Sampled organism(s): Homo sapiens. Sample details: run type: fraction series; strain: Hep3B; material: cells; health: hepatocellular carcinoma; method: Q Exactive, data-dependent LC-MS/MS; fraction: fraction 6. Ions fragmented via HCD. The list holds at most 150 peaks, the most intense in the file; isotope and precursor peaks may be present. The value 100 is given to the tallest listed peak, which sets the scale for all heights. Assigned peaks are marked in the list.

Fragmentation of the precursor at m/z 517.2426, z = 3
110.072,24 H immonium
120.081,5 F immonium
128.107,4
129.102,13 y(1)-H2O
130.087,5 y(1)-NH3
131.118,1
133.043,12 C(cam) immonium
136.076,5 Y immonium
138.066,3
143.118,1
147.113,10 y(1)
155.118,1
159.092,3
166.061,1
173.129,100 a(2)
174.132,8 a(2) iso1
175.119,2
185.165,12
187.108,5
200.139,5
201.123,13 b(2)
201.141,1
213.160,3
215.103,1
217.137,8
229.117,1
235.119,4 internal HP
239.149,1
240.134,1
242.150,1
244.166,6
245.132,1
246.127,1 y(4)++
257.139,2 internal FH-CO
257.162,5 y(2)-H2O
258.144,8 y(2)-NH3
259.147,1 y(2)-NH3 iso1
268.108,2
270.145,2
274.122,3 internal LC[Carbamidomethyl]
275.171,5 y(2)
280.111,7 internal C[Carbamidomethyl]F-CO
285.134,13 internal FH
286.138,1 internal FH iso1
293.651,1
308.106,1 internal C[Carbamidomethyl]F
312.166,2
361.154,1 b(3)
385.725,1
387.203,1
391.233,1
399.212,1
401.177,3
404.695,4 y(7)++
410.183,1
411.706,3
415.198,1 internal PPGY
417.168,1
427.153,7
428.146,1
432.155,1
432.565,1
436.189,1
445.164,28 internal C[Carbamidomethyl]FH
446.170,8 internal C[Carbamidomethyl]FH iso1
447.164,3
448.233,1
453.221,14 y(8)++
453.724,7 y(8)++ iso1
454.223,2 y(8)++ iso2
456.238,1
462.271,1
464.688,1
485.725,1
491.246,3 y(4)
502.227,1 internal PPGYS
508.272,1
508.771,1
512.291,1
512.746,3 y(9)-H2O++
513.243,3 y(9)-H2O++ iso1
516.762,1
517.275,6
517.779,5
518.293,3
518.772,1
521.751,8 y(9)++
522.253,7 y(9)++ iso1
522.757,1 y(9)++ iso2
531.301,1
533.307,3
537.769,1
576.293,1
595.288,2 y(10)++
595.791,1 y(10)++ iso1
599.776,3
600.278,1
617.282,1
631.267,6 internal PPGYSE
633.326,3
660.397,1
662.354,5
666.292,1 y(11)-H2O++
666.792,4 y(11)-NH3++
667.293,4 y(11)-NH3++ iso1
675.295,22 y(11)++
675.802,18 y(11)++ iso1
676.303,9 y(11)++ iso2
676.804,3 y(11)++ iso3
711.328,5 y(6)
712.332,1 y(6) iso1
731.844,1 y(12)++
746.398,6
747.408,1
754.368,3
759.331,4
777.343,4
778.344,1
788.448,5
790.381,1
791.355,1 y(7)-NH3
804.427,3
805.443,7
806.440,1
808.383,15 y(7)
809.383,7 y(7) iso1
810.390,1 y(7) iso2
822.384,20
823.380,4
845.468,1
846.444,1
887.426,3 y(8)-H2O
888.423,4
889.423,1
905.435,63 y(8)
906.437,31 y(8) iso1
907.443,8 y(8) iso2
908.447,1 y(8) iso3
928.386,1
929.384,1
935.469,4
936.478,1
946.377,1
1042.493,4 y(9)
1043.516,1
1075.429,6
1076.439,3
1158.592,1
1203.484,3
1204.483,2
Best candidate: SLC[Carbamidomethyl]FHPPGYSEQK
Estimated confidence: 99%
Competing matches: n/a
Mods: carbamidomethylation on C3
Error: +1.8 ppm
Bond coverage: 10 of 12
Species: Homo sapiens
Precursor neutral mass: 1548.706 Da